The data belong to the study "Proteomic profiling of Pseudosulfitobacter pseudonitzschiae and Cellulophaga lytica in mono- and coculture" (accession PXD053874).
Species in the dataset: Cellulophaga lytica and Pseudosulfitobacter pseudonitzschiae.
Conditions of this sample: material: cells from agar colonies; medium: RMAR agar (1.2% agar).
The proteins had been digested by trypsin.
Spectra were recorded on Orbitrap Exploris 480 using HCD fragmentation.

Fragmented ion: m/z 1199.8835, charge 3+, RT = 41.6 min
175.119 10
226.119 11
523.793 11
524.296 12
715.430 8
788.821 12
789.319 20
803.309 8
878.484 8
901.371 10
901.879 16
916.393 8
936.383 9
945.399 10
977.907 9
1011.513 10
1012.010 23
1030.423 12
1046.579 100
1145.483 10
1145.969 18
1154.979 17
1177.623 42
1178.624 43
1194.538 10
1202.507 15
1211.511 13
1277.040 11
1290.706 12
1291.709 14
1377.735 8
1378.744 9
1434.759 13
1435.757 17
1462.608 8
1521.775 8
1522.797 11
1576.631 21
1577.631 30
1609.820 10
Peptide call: YSDNWHLNHMYDPQSTSSGSIMPAYQWLIR
P(correct): 90%
Calculated mass: 3596.6242 Da | Explained intensity: 85% | Bond coverage: 14 of 29 | Organism: Cellulophaga lytica | Precursor neutral mass: 3596.629 Da | Order taken from the database: Y1-H6, H9-D12, P13-Q14, S15-S17, P23-A24, Q26-I29
Assignments:
175.119 10 y1
226.119 11 PQ internal
523.793 11 y8^2
524.296 12 y8^2 iso1
715.430 8 y5
788.821 12 b12^2
789.319 20 b12^2 iso1
803.309 8 b6
878.484 8 y6
901.371 10 b14^2
901.879 16 b14^2 iso1
916.393 8 b7
936.383 9 b15-NH3^2
945.399 10 none
977.907 9 none
1011.513 10 y18^2
1012.010 23 y18^2 iso1
1030.423 12 b8
1046.579 100 y8
1145.483 10 b20-H2O^2
1145.969 18 b20-NH3^2
1154.979 17 none
1177.623 42 y9
1178.624 43 y9 iso1
1194.538 10 none
1202.507 15 b21-NH3^2
1211.511 13 none
1277.040 11 none
1290.706 12 y10
1291.709 14 y10 iso1
1377.735 8 y11
1378.744 9 y11 iso1
1434.759 13 y12
1435.757 17 y12 iso1
1462.608 8 none
1521.775 8 y13
1522.797 11 none
1576.631 21 b12
1577.631 30 b12 iso1
1609.820 10 none